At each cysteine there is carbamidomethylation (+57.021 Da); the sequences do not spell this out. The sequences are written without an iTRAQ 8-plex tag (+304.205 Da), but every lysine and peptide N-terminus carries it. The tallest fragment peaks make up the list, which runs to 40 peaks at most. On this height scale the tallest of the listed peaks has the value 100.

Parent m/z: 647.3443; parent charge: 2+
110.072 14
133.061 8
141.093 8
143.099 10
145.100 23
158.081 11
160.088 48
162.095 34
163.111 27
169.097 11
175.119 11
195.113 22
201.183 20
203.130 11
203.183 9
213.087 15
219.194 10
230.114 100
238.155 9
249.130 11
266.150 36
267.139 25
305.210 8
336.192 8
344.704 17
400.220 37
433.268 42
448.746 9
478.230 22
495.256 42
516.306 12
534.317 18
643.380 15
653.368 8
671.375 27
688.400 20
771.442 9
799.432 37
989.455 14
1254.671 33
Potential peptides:
1. QTHQPPAPN	secure
Chemical formula: C49[13C]7H88N17[15N]O17 | Monoisotopic mass: 1292.6780 Da | Mass error: -3.1 ppm | Matched intensity: 58% | Bonds covered: 7 of 8 | Organism: Homo sapiens | Precursor neutral mass: 1292.674 Da | Termini: one end was not made by the enzyme | Order taken from the database: P6-A7
Peak identities:
110.072 14 immonium H
133.061 8 y1
141.093 8 none
143.099 10 none
145.100 23 none
158.081 11 none
160.088 48 none
162.095 34 none
163.111 27 none
169.097 11 int(PA)
175.119 11 none
195.113 22 int(PP)
201.183 20 none
203.130 11 none
203.183 9 none
213.087 15 y2-17
219.194 10 none
230.114 100 y2
238.155 9 none
249.130 11 none
266.150 36 int(PPA)
267.139 25 none
305.210 8 whole tag
336.192 8 none
344.704 17 none
400.220 37 b4(2+)
433.268 42 b1
448.746 9 b5(2+)
478.230 22 y5-17
495.256 42 y5
516.306 12 b2-18
534.317 18 b2
643.380 15 a3
653.368 8 b3-18
671.375 27 b3
688.400 20 none
771.442 9 a4
799.432 37 b4
989.455 14 none
1254.671 33 none

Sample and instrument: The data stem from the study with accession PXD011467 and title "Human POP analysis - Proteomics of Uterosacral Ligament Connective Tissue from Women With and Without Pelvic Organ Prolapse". Sample species: Homo sapiens. Conditions of this sample: material: uterosacral ligament connective tissue. Proteins were proteolysed with trypsin. Run on Q Exactive.